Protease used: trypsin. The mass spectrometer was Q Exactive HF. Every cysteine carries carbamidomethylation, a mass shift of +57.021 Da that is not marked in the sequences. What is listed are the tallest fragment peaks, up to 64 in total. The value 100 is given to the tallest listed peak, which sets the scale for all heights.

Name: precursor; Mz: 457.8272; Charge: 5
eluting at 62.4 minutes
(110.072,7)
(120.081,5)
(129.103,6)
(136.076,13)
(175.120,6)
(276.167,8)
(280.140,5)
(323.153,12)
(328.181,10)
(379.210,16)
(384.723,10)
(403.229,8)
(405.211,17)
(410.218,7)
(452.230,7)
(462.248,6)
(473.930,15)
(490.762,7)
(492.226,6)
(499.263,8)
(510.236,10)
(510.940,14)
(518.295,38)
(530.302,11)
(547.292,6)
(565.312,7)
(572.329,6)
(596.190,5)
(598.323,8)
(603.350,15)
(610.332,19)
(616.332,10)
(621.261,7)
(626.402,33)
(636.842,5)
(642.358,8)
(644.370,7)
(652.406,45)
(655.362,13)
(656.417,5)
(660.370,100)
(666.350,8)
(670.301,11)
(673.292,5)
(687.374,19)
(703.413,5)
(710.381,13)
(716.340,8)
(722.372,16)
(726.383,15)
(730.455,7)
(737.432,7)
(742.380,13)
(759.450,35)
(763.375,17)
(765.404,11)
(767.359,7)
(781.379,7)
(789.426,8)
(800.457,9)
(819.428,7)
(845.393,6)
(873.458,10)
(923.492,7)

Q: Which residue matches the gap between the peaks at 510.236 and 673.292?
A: Gap of 163.056 observed, consistent with residue mass 163.063 for tyrosine (Y).

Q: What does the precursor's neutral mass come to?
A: Mass (neutral) 2284.100 Da, computed as (m/z − 1.00728) × 5.

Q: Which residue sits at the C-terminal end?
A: Arginine (R)

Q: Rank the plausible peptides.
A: HKEDYESLM(+15.99)RPDLHLETR (prob. 0.99)

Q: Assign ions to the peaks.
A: y1 175.120, y2 276.167, y3 405.211, y4 518.295, y5(2+) 328.181, y6(2+) 384.723, y8(2+) 490.762, b4 510.236, b5 673.292, b4-18 492.226, Imm-H 110.072, Imm-Y 136.076

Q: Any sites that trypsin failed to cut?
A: 1 altogether: after K2.

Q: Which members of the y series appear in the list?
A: y1, y2, y3, y4, y5, y6 and y8.

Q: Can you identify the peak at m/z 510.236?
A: Ion: b4. m/z: 510.236. Corresponds to the first 4 residues (HKED), charge 1+.

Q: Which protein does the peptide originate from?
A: Eukaryotic translation initiation factor 3 subunit 10, putative (BN1205_047740, B9PUT9, Toxoplasma gondii), residues 226 to 243.